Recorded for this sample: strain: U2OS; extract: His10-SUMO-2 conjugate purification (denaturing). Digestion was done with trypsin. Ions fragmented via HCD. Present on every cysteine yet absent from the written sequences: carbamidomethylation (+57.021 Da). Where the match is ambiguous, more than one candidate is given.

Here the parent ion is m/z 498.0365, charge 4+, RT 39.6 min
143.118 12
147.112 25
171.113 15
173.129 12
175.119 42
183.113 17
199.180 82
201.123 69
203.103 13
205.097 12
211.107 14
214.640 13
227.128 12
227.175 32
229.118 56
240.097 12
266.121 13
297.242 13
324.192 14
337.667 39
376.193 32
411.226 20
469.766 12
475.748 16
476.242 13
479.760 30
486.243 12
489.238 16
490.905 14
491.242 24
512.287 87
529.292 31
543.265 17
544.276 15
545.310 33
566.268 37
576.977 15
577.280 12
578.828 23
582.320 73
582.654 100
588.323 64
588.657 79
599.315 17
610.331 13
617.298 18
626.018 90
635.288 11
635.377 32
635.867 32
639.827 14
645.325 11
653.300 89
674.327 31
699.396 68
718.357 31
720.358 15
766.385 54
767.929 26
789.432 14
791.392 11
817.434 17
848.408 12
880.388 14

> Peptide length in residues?
Its length is 17 residues.

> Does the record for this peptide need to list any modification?
None to report.

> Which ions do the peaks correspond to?
y1 = 175.119, a2 = 199.180, b2 = 227.175, y7++ = 411.226, y16++++ = 469.766, y8++ = 479.760, y13+++ = 512.287, y9++ = 529.292, y14+++ = 545.310, y10++ = 578.828, y15+++ = 588.323, y15+++ M+1 = 588.657, y16+++ = 626.018, y11++ = 635.377, y12++ = 699.396, y13++ = 767.929

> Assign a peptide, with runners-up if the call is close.
1. LLEVHQLVVHAGRQPHR: 0.99